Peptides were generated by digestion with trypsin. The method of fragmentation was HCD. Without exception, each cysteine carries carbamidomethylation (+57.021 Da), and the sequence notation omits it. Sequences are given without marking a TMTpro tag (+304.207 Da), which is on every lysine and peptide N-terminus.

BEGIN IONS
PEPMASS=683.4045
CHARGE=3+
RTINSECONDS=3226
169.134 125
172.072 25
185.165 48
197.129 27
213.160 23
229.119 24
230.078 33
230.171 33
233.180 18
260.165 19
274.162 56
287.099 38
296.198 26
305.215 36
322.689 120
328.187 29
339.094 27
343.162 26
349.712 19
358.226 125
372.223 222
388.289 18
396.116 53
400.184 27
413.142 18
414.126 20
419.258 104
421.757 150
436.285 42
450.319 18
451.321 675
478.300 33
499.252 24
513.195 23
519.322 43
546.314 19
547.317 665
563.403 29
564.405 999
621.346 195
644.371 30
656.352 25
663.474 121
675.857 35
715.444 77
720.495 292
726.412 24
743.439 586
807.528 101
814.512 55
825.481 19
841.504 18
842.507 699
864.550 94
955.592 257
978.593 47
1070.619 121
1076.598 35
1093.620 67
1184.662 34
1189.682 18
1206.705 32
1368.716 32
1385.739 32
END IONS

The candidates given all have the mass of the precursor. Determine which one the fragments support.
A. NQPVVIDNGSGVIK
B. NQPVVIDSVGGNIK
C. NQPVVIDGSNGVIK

Option A: NQPVVIDNGSGVIK.

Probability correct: 99%
Assignments: 451.321 y1; 564.405 y2; 663.474 y3; 720.495 y4; 807.528 y5; 864.550 y6; 978.593 y7; 1093.620 y8; 1206.705 y9; 419.258 b1; 547.317 b2; 644.371 b3; 743.439 b4; 842.507 b5; 955.592 b6; 1070.619 b7; 1184.662 b8; 1385.739 b11; 1076.598 y8-NH3; 1189.682 y9-NH3; 726.412 b4-NH3; 825.481 b5-NH3; 1368.716 b11-NH3; 519.322 a2; 715.444 a4; 814.512 a5; 169.134 int. PV-CO; 172.072 int. NG; 185.165 int. VI-CO; 197.129 int. PV; 213.160 int. VI; 229.119 int. ID; 230.078 int. DN; 287.099 int. DNG; 296.198 int. PVV; 328.187 int. VID; 343.162 int. IDN; 400.184 int. IDNG; 305.215 intact tag